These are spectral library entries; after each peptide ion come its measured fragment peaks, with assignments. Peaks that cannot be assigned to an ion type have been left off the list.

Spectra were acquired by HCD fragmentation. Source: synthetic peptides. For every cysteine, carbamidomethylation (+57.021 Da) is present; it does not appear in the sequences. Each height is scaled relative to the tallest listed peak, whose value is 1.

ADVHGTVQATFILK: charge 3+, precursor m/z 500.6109
m/z:101.071; relInt:0.154; label:immonium Q
m/z:110.071; relInt:0.219; label:immonium H
m/z:120.081; relInt:0.308; label:immonium F
m/z:129.102; relInt:0.203; label:y1-H2O
m/z:130.086; relInt:0.168; label:y1-NH3
m/z:147.112; relInt:0.330; label:y1
m/z:159.076; relInt:0.095; label:a2
m/z:187.071; relInt:0.104; label:b2
m/z:221.127; relInt:0.130; label:int. TF-CO
m/z:233.164; relInt:0.117; label:int. FI-CO
m/z:237.133; relInt:0.133; label:int. VH
m/z:242.185; relInt:0.091; label:y2-H2O
m/z:249.122; relInt:0.186; label:int. TF
m/z:260.196; relInt:0.643; label:y2
m/z:261.158; relInt:0.100; label:int. FI
m/z:302.149; relInt:0.307; label:int. ATF-H2O
m/z:320.160; relInt:0.105; label:int. ATF
m/z:362.206; relInt:0.205; label:int. TFI
m/z:373.280; relInt:0.314; label:y3
m/z:395.202; relInt:0.212; label:a4
m/z:401.743; relInt:0.249; label:y7-H2O 2+
m/z:404.700; relInt:0.096; label:b8 2+
m/z:423.196; relInt:0.199; label:b4
m/z:433.243; relInt:0.243; label:int. ATFI
m/z:480.221; relInt:0.160; label:b5
m/z:520.348; relInt:0.412; label:y4
m/z:563.255; relInt:0.448; label:b6-H2O
m/z:581.265; relInt:0.832; label:b6
m/z:621.395; relInt:0.551; label:y5
m/z:662.324; relInt:0.485; label:b7-H2O
m/z:674.420; relInt:0.119; label:y6-H2O
m/z:680.333; relInt:0.455; label:b7
m/z:692.432; relInt:1.000; label:y6
m/z:803.464; relInt:0.456; label:y7-NH3
m/z:808.391; relInt:0.205; label:b8
m/z:820.487; relInt:0.218; label:y7
Assignment confidence: confident, 99%